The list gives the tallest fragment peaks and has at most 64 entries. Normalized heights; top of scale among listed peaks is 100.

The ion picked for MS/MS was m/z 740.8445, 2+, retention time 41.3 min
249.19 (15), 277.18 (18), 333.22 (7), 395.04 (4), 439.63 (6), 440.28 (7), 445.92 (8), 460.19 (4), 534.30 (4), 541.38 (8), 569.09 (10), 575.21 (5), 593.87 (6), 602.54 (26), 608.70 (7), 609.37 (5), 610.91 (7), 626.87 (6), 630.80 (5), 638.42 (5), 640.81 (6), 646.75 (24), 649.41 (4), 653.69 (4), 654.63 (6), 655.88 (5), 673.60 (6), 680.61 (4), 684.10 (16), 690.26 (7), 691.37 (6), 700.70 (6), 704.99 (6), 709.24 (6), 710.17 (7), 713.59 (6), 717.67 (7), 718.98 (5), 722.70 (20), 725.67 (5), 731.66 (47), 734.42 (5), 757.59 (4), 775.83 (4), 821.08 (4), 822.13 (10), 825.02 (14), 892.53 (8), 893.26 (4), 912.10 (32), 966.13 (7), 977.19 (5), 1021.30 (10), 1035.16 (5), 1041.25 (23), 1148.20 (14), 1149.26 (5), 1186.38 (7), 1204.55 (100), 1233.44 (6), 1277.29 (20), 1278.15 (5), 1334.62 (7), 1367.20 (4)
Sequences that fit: {"IYYESN[Deamidated]TYLEGK": 0.98}
Modifications: deamidation on N6
Chemical formula: C68H97N13O24
Precursor mass error: -1.7 ppm
Explained intensity: 55%
Backbone bonds with an ion: 9 of 11
Precursor neutral mass: 1479.674 Da
Peak assignments: y4 = 445.92; y6 = 710.17; y7 = 825.02; y8 = 912.10; y9 = 1041.25; y10 = 1204.55; y10++ = 602.54; y11++ = 684.10; b2 = 277.18; b4 = 569.09; b8 = 1035.16; b9 = 1148.20; b10 = 1277.29; y10-H2O = 1186.38; a2 = 249.19; prec-H2O++ = 731.66; b9 isotope = 1149.26; b10 isotope = 1278.15

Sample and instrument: Digestion: trypsin. Fragmentation was carried out by CID, with Orbitrap Fusion Lumos as the instrument. Fragment masses are of low resolution, good to about 0.5 m/z.